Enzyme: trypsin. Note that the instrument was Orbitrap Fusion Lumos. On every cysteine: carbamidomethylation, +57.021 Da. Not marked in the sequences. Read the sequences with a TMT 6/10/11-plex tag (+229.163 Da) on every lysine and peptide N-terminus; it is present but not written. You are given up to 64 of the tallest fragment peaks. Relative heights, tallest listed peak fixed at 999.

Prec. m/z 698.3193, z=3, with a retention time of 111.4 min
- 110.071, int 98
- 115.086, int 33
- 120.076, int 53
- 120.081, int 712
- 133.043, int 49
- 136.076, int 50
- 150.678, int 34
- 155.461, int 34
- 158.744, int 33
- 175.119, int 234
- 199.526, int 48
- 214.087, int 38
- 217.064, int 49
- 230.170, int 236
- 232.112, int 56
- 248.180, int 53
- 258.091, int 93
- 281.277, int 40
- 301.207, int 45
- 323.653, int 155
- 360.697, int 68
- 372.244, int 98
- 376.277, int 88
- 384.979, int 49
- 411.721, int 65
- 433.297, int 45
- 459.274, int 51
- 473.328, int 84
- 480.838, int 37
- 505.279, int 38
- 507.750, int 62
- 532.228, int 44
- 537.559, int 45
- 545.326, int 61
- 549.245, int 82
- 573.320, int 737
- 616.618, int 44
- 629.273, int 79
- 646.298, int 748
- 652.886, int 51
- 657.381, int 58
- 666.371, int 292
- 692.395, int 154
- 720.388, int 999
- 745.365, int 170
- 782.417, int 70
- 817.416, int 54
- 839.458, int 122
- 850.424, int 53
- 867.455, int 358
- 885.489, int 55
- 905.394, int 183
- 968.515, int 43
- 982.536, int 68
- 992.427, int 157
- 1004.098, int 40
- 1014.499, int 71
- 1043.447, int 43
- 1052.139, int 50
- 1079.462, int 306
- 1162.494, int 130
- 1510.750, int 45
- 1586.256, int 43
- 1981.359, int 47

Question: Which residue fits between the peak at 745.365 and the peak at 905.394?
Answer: A difference of 160.029 is observed; it matches cysteine (C) with carbamidomethylation, residue mass 160.031.

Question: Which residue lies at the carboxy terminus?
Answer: Arginine (R).

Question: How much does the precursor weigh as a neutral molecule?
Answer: The expression (m/z − 1.00728) × 3 evaluates to 2091.936 Da.

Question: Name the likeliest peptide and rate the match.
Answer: AASNFFM(ox)SSCVPCVDR
ID confidence: 99%
Not ruled out: none found

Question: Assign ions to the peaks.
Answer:
720.388	b5+
646.298	y5+
573.320	b4+
120.081	F immonium
867.455	b6+
1079.462	y9+
230.170	cleaved tag
175.119	y1+
905.394	y7+
745.365	y6+
992.427	y8+
323.653	y5++
692.395	a5+
1162.494	y10-CH4SO+
839.458	a6+
372.244	b2+
258.091	PC internal
549.245	y4+
629.273	y5-NH3+
1014.499	b7+
545.326	a4+
850.424	b6-NH3+
459.274	b3+
133.043	C(cam) immonium
301.207	b1+

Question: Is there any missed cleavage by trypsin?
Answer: There are none.

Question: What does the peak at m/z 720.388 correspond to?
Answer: m/z 720.388 is b5+: the first 5 residues (AASNF), charge 1+.